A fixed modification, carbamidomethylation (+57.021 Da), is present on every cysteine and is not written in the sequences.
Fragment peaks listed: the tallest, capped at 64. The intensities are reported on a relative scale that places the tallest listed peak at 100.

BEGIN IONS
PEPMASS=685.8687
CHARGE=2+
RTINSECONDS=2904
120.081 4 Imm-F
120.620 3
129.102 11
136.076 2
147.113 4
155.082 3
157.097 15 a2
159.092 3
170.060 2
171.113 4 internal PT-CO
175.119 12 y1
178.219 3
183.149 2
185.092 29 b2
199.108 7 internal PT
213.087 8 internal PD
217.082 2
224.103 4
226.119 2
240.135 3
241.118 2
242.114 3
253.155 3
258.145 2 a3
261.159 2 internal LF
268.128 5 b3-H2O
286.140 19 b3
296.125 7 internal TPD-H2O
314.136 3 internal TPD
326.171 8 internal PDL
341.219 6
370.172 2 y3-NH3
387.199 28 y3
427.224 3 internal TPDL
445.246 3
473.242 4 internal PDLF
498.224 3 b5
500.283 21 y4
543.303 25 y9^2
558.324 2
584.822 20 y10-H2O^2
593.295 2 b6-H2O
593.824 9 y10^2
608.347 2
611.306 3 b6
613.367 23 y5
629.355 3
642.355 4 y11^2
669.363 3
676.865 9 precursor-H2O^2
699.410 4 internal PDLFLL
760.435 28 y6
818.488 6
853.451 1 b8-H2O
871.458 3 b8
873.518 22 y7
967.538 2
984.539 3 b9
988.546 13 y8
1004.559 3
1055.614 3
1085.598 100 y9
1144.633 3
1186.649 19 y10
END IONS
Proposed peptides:
  SPTPDLFLLPDR (0.99)
Modified residues: none; Formula: C63H99N15O19; Monoisotopic mass: 1369.7242 Da; Intensity explained: 84%; Bonds covered: 10 of 11; Order not fixed by the main ion series: P10-D11

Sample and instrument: Conditions of this sample: run type: standard; material: synthetic tryptic peptide pool. Setup: Orbitrap Fusion ETD, HCD. No biological sample was used; the peptides were synthesised.